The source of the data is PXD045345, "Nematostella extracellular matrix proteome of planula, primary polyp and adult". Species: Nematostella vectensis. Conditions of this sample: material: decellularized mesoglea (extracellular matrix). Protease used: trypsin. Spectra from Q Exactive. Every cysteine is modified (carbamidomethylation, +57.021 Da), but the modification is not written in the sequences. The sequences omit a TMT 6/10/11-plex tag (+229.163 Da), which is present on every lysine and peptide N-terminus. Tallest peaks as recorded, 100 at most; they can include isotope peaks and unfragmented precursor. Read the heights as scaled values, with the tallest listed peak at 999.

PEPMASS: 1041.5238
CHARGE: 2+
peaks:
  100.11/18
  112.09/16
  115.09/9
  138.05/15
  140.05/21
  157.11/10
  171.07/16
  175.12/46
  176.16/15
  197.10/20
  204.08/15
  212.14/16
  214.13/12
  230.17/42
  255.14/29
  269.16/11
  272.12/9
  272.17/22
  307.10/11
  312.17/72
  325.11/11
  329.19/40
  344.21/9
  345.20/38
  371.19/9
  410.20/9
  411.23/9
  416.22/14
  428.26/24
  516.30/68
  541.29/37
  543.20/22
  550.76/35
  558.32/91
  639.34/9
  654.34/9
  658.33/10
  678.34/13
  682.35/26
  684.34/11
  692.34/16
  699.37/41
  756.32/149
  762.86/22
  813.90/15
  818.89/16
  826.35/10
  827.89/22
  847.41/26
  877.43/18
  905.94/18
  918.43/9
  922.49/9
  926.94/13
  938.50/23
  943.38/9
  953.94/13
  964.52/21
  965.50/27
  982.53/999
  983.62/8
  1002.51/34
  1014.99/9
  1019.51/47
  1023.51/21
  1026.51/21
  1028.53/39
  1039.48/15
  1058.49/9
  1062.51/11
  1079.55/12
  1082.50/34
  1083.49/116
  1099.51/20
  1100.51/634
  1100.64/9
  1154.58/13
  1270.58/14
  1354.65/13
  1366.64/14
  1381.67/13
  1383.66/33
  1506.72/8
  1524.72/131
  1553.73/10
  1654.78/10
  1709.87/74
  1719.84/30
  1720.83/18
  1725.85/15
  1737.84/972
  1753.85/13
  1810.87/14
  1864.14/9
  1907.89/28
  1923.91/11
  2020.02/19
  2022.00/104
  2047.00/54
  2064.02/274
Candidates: {"DGRP[Oxidation]GP[Oxidation]SGDP[Oxidation]GLP[Oxidation]GTVGPR": "75%"}
Explained peaks:
imm(R-NH3)	112.09
y1-H2O	157.11
internal-P[Oxidation]G	171.07
y1	175.12
internal-GR	214.13
tag ion	230.17
y2-NH3	255.14
internal-P[Oxidation]GT	272.12
y2	272.17
y3-NH3	312.17
y3	329.19
b1	345.20
internal-P[Oxidation]GTV	371.19
y4-NH3	411.23
y4	428.26
b3-NH3	541.29
internal-P[Oxidation]GP[Oxidation]SGD	543.20
b9²⁺	550.76
b3	558.32
b4-NH3	654.34
y7-NH3	682.35
b12²⁺	692.34
y7	699.37
y16²⁺	762.86
b15-H2O²⁺	818.89
b15²⁺	827.89
b16²⁺	877.43
b17²⁺	905.94
y10-H2O	964.52
y10-NH3	965.50
y10	982.53
y11-H2O	1079.55
b9-H2O	1082.50
b9-NH3	1083.49
b9	1100.51
y12	1154.58
b11	1270.58
y14	1354.65
b12-NH3	1366.64
b12	1383.66
y16-H2O	1506.72
y16	1524.72
b14	1553.73
b15	1654.78
y18-H2O	1719.84
y18-H2O iso1	1720.83
a16	1725.85
y18	1737.84
b16	1753.85
b17	1810.87